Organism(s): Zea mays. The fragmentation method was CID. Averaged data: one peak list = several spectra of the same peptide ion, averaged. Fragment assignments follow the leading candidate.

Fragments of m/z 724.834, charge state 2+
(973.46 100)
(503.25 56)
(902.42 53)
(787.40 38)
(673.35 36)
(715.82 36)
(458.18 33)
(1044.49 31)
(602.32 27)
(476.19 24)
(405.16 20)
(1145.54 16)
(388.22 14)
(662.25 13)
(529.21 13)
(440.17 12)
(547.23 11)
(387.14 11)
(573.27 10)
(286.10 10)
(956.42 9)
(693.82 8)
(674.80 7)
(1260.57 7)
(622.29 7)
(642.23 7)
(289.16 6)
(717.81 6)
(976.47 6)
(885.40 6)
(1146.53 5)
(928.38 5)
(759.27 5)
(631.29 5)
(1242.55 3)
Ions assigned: 289.16 y2 +NR; 388.22 y3 +V; 503.25 y4 +D; 602.32 y5 +V; 673.35 y6 +A; 787.40 y7 +N; 902.42 y8 +D; 973.46 y9 +A; 1044.49 y10 +A; 1145.54 y11 +T; 573.27 y11^2; 1260.57 y12 +D; 405.16 b4; 476.19 b5 +A; 547.23 b6 +A; 662.25 b7 +D; 885.40 y8-NH3; 956.42 y9-NH3; 1242.55 y12-H2O; 286.10 b3-H2O; 387.14 b4-H2O; 458.18 b5-H2O; 529.21 b6-H2O; 759.27 b8-NH3; 928.38 b10-H2O; 715.82 prec-H2O^2; 1146.53 y11 13C
Interpretation: STDTAADNAVDVNR
Probability: 0.99
Modifications: none
Theoretical neutral mass: 1447.6539 Da
Intensity explained: 91%
Order not shown by the fragments: S1-T2, N13-R14